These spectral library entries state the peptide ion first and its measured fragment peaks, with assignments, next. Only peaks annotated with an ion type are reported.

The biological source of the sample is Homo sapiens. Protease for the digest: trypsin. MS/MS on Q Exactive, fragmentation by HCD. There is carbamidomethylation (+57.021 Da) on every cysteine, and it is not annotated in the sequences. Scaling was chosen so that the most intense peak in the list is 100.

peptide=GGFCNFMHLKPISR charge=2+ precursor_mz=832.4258
[
120.08 Th / 36 [F immonium]
133.05 Th / 10 [C(cam) immonium]
175.12 Th / 37 [y1]
472.29 Th / 100 [y4]
600.39 Th / 36 [y5]
701.88 Th / 19 [y11^2+]
713.46 Th / 29 [y6]
823.41 Th / 15 [p-H2O^2+]
823.92 Th / 30 [p-NH3^2+]
850.54 Th / 49 [y7]
981.58 Th / 35 [y8]
1036.46 Th / 10 [a9]
1064.46 Th / 29 [b9]
1128.62 Th / 13 [y9]
1192.57 Th / 19 [b10]
1242.66 Th / 16 [y10]
1402.70 Th / 11 [b12]
]
Chance of being right: 99%

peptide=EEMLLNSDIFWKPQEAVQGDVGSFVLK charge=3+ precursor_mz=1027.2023
[
217.14 Th / 9 [int. ML-CO]
231.10 Th / 11 [a2]
241.08 Th / 9 [b2-H2O]
245.13 Th / 8 [int. ML]
259.10 Th / 53 [b2]
260.20 Th / 13 [y2]
315.18 Th / 15 [int. WK]
334.16 Th / 9 [int. FW]
372.12 Th / 31 [b3-H2O]
390.14 Th / 51 [b3]
426.20 Th / 9 [int. PQEA]
430.20 Th / 12 [int. LNSD]
485.21 Th / 21 [b4-H2O]
503.22 Th / 23 [b4]
598.30 Th / 11 [b5-H2O]
616.31 Th / 9 [b5]
650.40 Th / 15 [y6]
749.47 Th / 22 [y7]
787.42 Th / 20 [y15^2+]
851.47 Th / 29 [y16^2+]
921.52 Th / 33 [y9]
944.51 Th / 10 [y17^2+]
1009.53 Th / 9 [y18-NH3^2+]
1018.04 Th / 19 [y18^2+]
1032.54 Th / 18 [y10-NH3]
1049.58 Th / 28 [y10]
1074.57 Th / 10 [y19^2+]
1148.64 Th / 16 [y11]
1175.60 Th / 20 [y21^2+]
1219.68 Th / 15 [y12]
1232.64 Th / 30 [y22^2+]
1278.60 Th / 8 [b23-H2O^2+]
1573.82 Th / 100 [y15]
1701.90 Th / 14 [y16]
]
Chance of being right: 99%